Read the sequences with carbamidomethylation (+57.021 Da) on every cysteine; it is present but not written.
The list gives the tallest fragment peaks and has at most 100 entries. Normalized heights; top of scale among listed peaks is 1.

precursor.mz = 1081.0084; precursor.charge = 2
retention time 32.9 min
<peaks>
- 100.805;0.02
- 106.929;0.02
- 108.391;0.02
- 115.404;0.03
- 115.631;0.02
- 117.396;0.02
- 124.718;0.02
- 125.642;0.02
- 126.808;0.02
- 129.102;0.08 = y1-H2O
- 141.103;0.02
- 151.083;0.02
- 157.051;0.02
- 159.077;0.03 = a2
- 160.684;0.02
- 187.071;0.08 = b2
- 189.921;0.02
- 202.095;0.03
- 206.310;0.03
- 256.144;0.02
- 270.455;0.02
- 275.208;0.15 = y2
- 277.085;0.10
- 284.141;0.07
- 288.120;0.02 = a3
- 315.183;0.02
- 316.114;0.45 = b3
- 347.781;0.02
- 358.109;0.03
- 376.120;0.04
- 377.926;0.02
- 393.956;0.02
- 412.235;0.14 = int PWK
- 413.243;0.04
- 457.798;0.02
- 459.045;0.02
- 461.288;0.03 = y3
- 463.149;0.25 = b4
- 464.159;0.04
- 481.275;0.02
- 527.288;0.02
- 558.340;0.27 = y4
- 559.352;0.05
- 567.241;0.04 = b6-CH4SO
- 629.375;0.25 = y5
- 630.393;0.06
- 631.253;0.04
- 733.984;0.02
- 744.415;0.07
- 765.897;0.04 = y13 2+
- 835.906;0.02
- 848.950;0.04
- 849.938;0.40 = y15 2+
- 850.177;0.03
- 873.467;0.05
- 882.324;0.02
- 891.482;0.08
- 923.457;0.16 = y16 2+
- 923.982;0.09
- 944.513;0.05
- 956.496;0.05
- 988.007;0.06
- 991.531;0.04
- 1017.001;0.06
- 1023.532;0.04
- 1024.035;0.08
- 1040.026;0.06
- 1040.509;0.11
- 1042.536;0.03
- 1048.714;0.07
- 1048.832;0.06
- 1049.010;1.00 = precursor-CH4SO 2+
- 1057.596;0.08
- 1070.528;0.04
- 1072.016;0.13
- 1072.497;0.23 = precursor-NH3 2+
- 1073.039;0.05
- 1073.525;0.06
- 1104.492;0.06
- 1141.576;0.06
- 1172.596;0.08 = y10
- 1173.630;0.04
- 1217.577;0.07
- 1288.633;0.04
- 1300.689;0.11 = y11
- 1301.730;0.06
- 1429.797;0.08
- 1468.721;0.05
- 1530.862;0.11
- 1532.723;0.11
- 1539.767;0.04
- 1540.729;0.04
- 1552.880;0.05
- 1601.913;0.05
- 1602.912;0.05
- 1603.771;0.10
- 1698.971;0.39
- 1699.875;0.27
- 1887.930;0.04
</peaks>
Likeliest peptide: DAEM[+15.9949]PATEKDLAEDAPWKK (prob. 99%)
Modified residues: oxidation on M4 | Formula: C93H145N23O34S | Monoisotopic mass: 2160.0045 Da | Error: -1.0 ppm | Intensity explained: 47% | Bond coverage: 10 of 18 | Protein match: Filamin-A (FLNA, P21333) | Position in protein: 25-43 | Precursor neutral mass: 2160.002 Da

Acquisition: Sample source (organism): Homo sapiens. Digestion protease: trypsin. Fragmented using HCD.